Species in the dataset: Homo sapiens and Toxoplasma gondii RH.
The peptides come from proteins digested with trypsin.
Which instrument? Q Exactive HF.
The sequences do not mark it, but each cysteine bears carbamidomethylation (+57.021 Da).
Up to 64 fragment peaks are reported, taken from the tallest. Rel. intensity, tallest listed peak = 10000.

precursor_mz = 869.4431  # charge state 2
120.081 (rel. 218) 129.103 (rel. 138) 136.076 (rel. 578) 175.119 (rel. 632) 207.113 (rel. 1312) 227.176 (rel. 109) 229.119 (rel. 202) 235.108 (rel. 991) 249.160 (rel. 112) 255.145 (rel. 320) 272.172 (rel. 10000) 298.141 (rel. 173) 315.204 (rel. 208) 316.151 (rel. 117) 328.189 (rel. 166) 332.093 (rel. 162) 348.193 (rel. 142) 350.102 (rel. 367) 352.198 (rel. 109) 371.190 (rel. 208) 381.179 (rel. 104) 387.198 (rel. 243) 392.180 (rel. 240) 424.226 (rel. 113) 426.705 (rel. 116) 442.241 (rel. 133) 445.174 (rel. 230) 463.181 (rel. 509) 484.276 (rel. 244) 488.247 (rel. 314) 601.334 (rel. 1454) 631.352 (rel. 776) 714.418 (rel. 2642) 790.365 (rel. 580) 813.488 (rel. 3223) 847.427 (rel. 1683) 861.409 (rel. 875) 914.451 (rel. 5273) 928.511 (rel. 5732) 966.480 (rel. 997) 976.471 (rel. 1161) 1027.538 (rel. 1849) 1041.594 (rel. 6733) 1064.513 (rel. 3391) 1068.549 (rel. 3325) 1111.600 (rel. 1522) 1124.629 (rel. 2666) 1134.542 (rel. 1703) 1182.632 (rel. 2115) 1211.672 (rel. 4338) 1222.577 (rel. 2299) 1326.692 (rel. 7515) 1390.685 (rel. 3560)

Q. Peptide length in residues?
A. It contains 15 residues.

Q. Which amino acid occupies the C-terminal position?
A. The residue is arginine (R).

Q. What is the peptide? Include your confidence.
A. AYIDSM[Oxidation]LDVLLTDPR [0.99]

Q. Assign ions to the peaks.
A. y1+ +R (175.119); y2+ +P (272.172); y3+ +D (387.198); y4+ +T (488.247); y5+ +L (601.334); y6+ +L (714.418); y7+ +V (813.488); y8+ +D (928.511); y9+ +L (1041.594); y12+ +DSM[Oxidation] (1390.685); b2+ +AY (235.108); b3+ +I (348.193); y2-NH3+ (255.145); y10-CH4SO+ (1124.629); y11-CH4SO+ (1211.672); y12-CH4SO+ (1326.692); a2+ (207.113); internal LL (227.176); internal ID (229.119); internal IDS-H2O (298.141); internal IDS (316.151); internal LDV (328.189); internal DSM[Oxidation]-H2O (332.093); internal DSM[Oxidation] (350.102); internal YID (392.180); imm. Y (136.076)
Probably mixed in: VAAEIEKEVAALSASASESESAQLGR, 3+, precursor 868.45. Ions: b4+ (371.190); b5+ (484.276); y6+ (631.352); y8+ (847.427); y9+ (976.471); b11+ (1111.600); y11+ (1134.542)